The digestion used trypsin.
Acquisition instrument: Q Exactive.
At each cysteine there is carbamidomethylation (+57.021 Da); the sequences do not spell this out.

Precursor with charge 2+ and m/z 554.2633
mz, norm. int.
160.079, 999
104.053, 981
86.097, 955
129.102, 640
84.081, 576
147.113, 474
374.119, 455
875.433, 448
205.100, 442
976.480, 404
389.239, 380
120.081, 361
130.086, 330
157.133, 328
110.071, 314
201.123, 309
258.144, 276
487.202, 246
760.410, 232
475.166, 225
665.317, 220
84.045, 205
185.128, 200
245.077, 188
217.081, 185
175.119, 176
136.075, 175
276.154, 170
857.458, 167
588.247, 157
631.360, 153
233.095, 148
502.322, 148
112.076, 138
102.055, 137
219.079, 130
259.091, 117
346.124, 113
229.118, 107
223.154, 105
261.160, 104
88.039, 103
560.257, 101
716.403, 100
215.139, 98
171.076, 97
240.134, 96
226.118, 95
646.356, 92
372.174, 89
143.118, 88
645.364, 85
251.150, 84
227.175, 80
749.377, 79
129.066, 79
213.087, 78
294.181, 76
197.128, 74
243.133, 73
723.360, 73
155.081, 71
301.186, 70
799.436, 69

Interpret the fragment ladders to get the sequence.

With a charge of 2+, the precursor at m/z 554.2633 amounts to 1106.512 Da as a neutral molecule.

With water plus a proton (19.018) as the starting point, the y ladder from the C-terminus reads:
y1 147.113: +128.095 = K
y2 276.154: +129.041 = E
y3 389.239: +113.085 = L/I
y4 502.322: +113.083 = L/I
y5 631.360: +129.038 = E
y6 760.410: +129.050 = E
y7 875.433: +115.023 = D
y8 976.480: +101.047 = T
Last y ion to MH+: 131.04 = M

With a calculated mass of 1106.517 Da, MTDEEIIEK is the matched peptide. The masses do not tell L from I, so that choice is not read from the ladders.

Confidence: secure
Fragment annotation: 84.05 Imm-E-H2O, 84.08 Imm-K-NH3, 86.10 Imm-L/I, 88.04 Imm-D, 102.06 Imm-E, 104.05 Imm-M, 129.10 y1-H2O, 130.09 y1-NH3, 147.11 y1, 205.10 a2, 233.10 b2, 258.14 y2-H2O, 276.15 y2, 346.12 int TDE, 372.17 int EEI, 374.12 int DEE, 389.24 y3, 475.17 int TDEE, 487.20 int DEEI, 502.32 y4, 631.36 y5, 760.41 y6, 875.43 y7, 976.48 y8